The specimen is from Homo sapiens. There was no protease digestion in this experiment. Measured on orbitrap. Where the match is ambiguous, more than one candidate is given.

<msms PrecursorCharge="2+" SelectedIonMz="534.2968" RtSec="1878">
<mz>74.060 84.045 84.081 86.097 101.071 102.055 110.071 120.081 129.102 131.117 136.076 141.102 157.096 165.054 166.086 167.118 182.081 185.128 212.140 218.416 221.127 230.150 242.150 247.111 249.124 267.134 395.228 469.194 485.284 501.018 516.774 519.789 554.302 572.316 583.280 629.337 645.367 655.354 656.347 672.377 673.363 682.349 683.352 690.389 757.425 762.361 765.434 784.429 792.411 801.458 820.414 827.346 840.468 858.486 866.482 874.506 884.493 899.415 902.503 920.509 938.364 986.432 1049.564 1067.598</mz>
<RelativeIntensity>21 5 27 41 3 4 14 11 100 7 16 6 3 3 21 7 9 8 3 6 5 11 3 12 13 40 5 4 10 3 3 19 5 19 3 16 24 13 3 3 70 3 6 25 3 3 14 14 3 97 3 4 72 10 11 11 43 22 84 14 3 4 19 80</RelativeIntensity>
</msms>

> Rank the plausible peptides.
- RISQSTKTF [confident]

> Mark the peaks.
166.09: y1 | 267.13: y2 | 395.23: y3 | 485.28: b4 | 572.32: b5 | 673.36: b6 | 801.46: b7 | 902.50: b8 | 249.12: y2-H2O | 554.30: b5-H2O | 655.35: b6-H2O | 784.43: b7-NH3 | 884.49: b8-H2O | 645.37: a6 | 874.51: a8 | 212.14: int(TK-H2O) | 230.15: int(TK) | 74.06: immonium T | 84.05: immonium Q-NH3 | 84.08: immonium K-NH3 | 86.10: immonium L/I | 101.07: immonium Q | 120.08: immonium F